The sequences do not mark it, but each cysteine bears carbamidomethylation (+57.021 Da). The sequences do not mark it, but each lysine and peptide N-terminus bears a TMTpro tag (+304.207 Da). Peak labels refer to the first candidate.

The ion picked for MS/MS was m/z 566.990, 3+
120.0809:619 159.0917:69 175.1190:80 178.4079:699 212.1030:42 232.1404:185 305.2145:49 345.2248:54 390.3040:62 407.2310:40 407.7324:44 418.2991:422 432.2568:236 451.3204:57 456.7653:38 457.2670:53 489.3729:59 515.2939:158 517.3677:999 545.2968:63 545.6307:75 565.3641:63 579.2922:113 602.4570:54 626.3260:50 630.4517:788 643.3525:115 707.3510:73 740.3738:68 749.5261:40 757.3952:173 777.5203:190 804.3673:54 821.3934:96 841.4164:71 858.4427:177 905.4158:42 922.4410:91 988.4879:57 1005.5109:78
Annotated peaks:
imm. F: 120.0809
y1: 175.1190
y2: 232.1404
cleaved tag: 305.2145
y3: 345.2248
a1: 390.3040
b1: 418.2991
y4: 432.2568
a2: 489.3729
y5-CH4SO: 515.2939
b2: 517.3677
y5: 579.2922
a3: 602.4570
b3: 630.4517
y6-CH4SO: 643.3525
y6: 707.3510
a4: 749.5261
y7-CH4SO: 757.3952
b4: 777.5203
y7-NH3: 804.3673
y7: 821.3934
y8-CH4SO: 858.4427
y8-NH3: 905.4158
y8: 922.4410
y9-CH4SO: 1005.5109
Putative peptide: LVIFTNQM[Oxidation]SIGR [0.99]
Mods: oxidation on M8
Chemical formula: C69[13C]7H128N18[15N]2O21S
Calculated mass: 1697.9459 Da
Bond coverage: 11 of 11
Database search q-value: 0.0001
Source protein: Bifunctional polynucleotide phosphatase/kinase (PNKP, Q96T60)
Residues: 213-224
Species: Homo sapiens
Observed mass: 1697.948 Da
Residues the ladder does not order: none

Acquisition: Organism(s): Homo sapiens. The protease here was trypsin. The measurements used Orbitrap Fusion Lumos as the mass spectrometer and HCD for fragmentation.